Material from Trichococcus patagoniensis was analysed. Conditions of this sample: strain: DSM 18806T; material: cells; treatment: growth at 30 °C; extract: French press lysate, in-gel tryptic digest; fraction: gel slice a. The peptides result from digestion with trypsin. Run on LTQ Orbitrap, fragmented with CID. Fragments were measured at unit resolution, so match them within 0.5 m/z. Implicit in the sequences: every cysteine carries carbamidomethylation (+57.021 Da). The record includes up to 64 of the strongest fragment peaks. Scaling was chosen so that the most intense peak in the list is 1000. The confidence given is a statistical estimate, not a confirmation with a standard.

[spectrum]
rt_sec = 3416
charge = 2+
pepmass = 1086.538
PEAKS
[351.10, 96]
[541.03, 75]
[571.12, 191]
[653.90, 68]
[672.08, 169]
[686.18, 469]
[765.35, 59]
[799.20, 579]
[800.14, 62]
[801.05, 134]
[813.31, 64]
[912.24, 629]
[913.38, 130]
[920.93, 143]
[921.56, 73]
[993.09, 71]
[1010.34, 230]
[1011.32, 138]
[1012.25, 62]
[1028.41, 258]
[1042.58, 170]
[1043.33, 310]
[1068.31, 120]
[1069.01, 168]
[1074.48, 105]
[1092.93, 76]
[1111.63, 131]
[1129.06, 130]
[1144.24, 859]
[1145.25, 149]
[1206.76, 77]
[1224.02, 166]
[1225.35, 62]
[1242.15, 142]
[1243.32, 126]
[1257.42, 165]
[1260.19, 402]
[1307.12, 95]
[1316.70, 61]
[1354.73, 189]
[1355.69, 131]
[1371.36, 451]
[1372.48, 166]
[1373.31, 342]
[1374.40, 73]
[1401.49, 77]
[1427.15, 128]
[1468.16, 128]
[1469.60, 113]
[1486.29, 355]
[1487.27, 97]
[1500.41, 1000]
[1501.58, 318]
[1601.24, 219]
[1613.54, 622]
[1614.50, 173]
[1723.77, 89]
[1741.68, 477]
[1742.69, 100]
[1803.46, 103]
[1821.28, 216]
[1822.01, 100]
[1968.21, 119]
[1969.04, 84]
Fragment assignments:
| m/z | ion |
|---|---|
| 351.10 | y3+ |
| 571.12 | y5+ |
| 686.18 | y6+ |
| 799.20 | y7+ |
| 912.24 | y8+ |
| 1043.33 | y9+ |
| 1144.24 | y10+ |
| 1257.42 | y11+ |
| 1371.36 | y12+ |
| 1500.41 | y13+ |
| 1613.54 | y14+ |
| 1741.68 | y15+ |
| 920.93 | y16++ |
| 672.08 | b6+ |
| 801.05 | b7+ |
| 1028.41 | b9+ |
| 1129.06 | b10+ |
| 1260.19 | b11+ |
| 1373.31 | b12+ |
| 1486.29 | b13+ |
| 1723.77 | y15-H2O+ |
| 541.03 | b5-H2O+ |
| 653.90 | b6-H2O+ |
| 1010.34 | b9-H2O+ |
| 1242.15 | b11-H2O+ |
| 1469.60 | b13-NH3+ |
| 1803.46 | b16-H2O+ |
| 800.14 | y7+ M+1 |
| 913.38 | y8+ M+1 |
| 1145.25 | y10+ M+1 |
| 1372.48 | y12+ M+1 |
| 1374.40 | b12+ M+1 |
| 1487.27 | b13+ M+1 |
| 1501.58 | y13+ M+1 |
| 1614.50 | y14+ M+1 |
| 1742.69 | y15+ M+1 |
ID: ESDVQIENLTMLLDGYFGK
P(correct): 0.99
Elemental formula: C96H150N22O33S | Calculated monoisotopic mass: 2171.0456 Da | Bonds covered: 13 of 18 | From protein: Formate acetyltransferase (C8U37_10680, A0A2T5IM95) | Observed mass: 2171.061 Da | Residues whose order the peaks leave open: E1-D3, G15-Y16, F17-K19